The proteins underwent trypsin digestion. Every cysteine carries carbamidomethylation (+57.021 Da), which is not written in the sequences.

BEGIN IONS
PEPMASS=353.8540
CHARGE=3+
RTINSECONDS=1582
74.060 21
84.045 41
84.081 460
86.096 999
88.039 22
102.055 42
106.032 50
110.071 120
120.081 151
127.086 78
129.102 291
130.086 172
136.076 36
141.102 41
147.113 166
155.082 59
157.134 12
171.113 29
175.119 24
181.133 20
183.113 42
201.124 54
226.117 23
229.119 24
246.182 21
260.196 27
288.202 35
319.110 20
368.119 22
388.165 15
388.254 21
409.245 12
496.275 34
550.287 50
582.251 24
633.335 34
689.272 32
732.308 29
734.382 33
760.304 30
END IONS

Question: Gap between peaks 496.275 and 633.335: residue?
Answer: Observed 137.060, residue mass 137.059, matched to histidine (H).

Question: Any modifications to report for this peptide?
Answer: No, none to report.

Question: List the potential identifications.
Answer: IDPTHSYVK
Confidence: 99%

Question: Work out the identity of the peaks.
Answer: 74.06 = y1++, 84.08 = immonium K-NH3, 86.10 = immonium L/I, 88.04 = immonium D, 110.07 = immonium H, 129.10 = y1-H2O, 130.09 = y1-NH3, 136.08 = immonium Y, 147.11 = y1, 201.12 = a2, 229.12 = b2, 246.18 = y2, 388.17 = internal HSY, 409.25 = y3, 496.28 = y4, 633.34 = y5, 734.38 = y6

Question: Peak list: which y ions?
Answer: y1, y2, y3, y4, y5 and y6.